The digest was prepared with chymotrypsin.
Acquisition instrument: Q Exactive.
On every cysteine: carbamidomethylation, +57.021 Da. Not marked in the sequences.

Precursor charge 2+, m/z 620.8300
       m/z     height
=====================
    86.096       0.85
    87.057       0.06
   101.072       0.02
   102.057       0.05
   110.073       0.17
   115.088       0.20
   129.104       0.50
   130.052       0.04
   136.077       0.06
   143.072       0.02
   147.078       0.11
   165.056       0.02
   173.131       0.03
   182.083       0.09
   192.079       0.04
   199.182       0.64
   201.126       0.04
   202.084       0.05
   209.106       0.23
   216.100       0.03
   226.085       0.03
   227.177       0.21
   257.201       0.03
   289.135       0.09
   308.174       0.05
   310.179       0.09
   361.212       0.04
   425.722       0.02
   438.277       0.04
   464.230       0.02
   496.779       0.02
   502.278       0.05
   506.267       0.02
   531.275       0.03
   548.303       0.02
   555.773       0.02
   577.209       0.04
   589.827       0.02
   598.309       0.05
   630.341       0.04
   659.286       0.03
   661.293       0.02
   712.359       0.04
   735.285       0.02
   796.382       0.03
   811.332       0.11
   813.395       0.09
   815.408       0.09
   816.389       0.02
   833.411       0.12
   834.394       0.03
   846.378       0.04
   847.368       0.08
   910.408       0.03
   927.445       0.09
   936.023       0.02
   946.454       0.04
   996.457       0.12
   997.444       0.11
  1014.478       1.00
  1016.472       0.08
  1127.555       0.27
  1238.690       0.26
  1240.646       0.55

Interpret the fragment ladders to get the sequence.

The neutral mass calculated from the precursor m/z 620.8300 and charge 2+ is 1239.645 Da.

Reading the y ions from the C-terminus, with water plus a proton (19.018) as the start:
y1 182.083: +163.065 = Y
y2 310.179: +128.096 = K
y3 438.277: +128.098 = K
y4 598.309: +160.032 = C(+57.02)
y5 712.359: +114.050 = N
y6 813.395: +101.036 = T
y7 927.445: +114.050 = N
y8 1014.478: +87.033 = S
y9 1127.555: +113.077 = L/I
Last y ion to MH+: 113.10 = L/I

So the match is LLSNTNCKKY, and its mass works out to 1239.628 Da. The mass differences alone cannot distinguish L from I.

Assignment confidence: 0.99
Fragment annotation: {"immonium L/I": 86.096, "immonium N": 87.057, "immonium Y": 136.077, "internal LS-CO": 173.131, "y1": 182.083, "a2": 199.182, "internal LS": 201.126, "internal SN": 202.084, "internal NT": 216.100, "b2": 227.177, "internal KK": 257.201, "internal CK": 289.135, "y2": 310.179, "y3": 438.277, "y7^2+": 464.230, "internal NCKK": 531.275, "y9-NH3^2+": 555.773, "y4": 598.309, "y5": 712.359, "y6-NH3": 796.382, "y6": 813.395, "y7-NH3": 910.408, "y7": 927.445, "y8-H2O": 996.457, "y8-NH3": 997.444, "y8": 1014.478, "y9": 1127.555, "p": 1240.646}